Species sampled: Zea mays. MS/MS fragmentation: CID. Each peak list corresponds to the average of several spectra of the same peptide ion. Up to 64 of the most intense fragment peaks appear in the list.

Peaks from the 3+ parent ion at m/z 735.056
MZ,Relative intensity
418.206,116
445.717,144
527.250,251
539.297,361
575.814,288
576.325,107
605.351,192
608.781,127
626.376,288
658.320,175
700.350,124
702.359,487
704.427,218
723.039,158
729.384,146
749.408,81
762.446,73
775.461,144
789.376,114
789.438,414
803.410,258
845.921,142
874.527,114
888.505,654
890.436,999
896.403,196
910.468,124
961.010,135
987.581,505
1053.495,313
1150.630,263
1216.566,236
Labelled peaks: 539.297: y5 | 702.359: y6 +Y | 803.410: y7 +T | 890.436: y8 +S | 445.717: y8^2 | 1053.495: y9 +Y | 527.250: y9^2 | 1216.566: y10 +Y | 608.781: y10^2 | 658.320: y11^2 +V | 789.376: y13^2 +YV | 845.921: y14^2 +I | 626.376: b6 | 789.438: b7 +Y | 888.505: b8 +V | 987.581: b9 +V | 1150.630: b10 +Y | 575.814: b10^2 | 576.325: b10^2 13C
Ranking:
1) [Acetyl]-AAVTKIYVVYYSTYGHVAR, 0.99
Modifications: acetylation on the N-terminus; Elemental formula: C104H155N25O28; Intensity explained: 77%; Residues the ladder does not order: A1-K5, G15-R19